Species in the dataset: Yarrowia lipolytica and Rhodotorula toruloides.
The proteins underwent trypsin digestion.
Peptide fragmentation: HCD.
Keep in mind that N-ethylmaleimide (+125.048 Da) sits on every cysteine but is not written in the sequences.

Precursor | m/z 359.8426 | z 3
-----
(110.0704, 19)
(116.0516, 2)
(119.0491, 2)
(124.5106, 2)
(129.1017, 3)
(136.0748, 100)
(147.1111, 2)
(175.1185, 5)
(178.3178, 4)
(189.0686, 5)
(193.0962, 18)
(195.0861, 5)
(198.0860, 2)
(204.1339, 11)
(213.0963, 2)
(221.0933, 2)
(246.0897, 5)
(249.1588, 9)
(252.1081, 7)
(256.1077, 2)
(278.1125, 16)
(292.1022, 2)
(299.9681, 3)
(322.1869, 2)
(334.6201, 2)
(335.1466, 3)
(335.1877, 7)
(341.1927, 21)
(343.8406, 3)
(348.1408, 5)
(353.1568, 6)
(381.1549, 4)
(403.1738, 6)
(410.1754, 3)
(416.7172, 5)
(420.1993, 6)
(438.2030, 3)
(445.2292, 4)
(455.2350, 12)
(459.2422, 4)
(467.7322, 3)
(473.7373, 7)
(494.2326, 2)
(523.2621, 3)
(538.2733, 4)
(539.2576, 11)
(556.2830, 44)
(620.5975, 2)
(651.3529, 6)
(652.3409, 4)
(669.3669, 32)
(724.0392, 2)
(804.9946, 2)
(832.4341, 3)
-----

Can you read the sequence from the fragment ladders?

Charge 3+ and m/z 359.8426 put the neutral mass of the precursor at 1076.506 Da.

y series, read from the C-terminus, beginning at water plus a proton (19.018):
y1 147.1111: +128.0933 = K
y2 204.1339: +57.0228 = G
y3 341.1927: +137.0588 = H
y4 455.2350: +114.0423 = N
y5 556.2830: +101.0480 = T
y6 669.3669: +113.0839 = L/I
y7 832.4341: +163.0672 = Y
From the final y ion to the whole peptide (MH+): 245.08 = a gap consistent with M + N

b series, read from the N-terminus, beginning at a proton (1.007):
b2 189.0686: +188.0613 = a gap consistent with G + M, or S + T
b3 246.0897: +57.0211 = G

What the steps support is [gap 188.0613]GYLTNHGK; they leave the rest open. Any L could be I.

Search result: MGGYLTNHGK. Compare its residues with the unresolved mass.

188.0613: MG, 188.062 by calculation
Total: 1076.507 Da calculated, 1076.506 Da from the precursor.

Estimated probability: 0.99
Interpreted peaks: Imm-H at 110.0704; y(1)-H2O at 129.1017; Imm-Y at 136.0748; y(1) at 147.1111; b(2) at 189.0686; internal GY-CO at 193.0962; internal HG at 195.0861; y(2) at 204.1339; internal GY at 221.0933; b(3) at 246.0897; internal NH at 252.1081; internal GGY at 278.1125; internal TNH-H2O at 335.1466; y(6)(2+) at 335.1877; y(3) at 341.1927; internal TNH at 353.1568; internal TNHG at 410.1754; y(7)(2+) at 416.7172; y(8)(2+) at 445.2292; y(4) at 455.2350; y(9)(2+) at 473.7373; y(5)-H2O at 538.2733; y(5)-NH3 at 539.2576; y(5) at 556.2830; y(6)-H2O at 651.3529; y(6)-NH3 at 652.3409; y(6) at 669.3669; y(7) at 832.4341